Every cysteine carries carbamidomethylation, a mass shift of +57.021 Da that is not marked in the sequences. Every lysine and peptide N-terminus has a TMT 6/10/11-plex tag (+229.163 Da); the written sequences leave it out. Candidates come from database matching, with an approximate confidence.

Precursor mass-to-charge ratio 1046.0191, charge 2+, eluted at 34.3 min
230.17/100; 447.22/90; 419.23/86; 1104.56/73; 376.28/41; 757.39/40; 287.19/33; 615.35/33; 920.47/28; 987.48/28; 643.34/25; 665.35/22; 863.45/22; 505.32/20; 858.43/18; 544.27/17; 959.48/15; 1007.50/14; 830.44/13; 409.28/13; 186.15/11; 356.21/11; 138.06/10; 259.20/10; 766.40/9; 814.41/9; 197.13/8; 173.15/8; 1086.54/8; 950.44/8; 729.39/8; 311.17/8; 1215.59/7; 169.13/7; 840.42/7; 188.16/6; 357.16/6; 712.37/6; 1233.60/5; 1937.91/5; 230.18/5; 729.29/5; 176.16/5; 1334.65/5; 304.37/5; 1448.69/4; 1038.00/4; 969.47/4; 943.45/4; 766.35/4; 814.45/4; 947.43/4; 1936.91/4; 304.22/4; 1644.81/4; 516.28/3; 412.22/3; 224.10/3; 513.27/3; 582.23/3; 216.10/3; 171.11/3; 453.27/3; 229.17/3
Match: GCPVNTEPSGPTCEK [very high]
Formula: C81[13C]8H145N21[15N]2O30S2
Matched intensity: 84%
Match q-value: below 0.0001
Organism: Homo sapiens
Precursor neutral mass: 2090.024 Da
Order taken from the database: none
Ions assigned: 169.13 is internal-PV-CO, 197.13 is internal-PV, 216.10 is internal-NT, 230.17 is intact tag, 259.20 is a1, 287.19 is b1, 311.17 is internal-PVN, 357.16 is internal-CPV, 376.28 is y1, 412.22 is internal-PVNT, 419.23 is a2, 447.22 is b2, 505.32 is y2, 516.28 is a3, 544.27 is b3, 615.35 is a4, 643.34 is b4, 665.35 is y3, 729.39 is a5, 757.39 is b5, 766.40 is y4, 830.44 is a6, 840.42 is b6-H2O, 858.43 is b6, 863.45 is y5, 920.47 is y6, 959.48 is a7, 969.47 is b7-H2O, 987.48 is b7, 1007.50 is y7, 1086.54 is y8-H2O, 1104.56 is y8, 1215.59 is y9-H2O, 1233.60 is y9, 1334.65 is y10, 1448.69 is y11, 1644.81 is y13

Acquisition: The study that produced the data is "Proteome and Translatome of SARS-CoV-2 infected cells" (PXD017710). Species sampled: Homo sapiens. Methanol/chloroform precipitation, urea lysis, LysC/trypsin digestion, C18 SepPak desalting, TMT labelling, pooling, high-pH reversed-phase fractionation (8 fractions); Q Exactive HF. The sample: run type: fraction series; material: cells; fraction: 3. The protease used was trypsin. The instrument in this experiment was Q Exactive HF; ions were fragmented by HCD.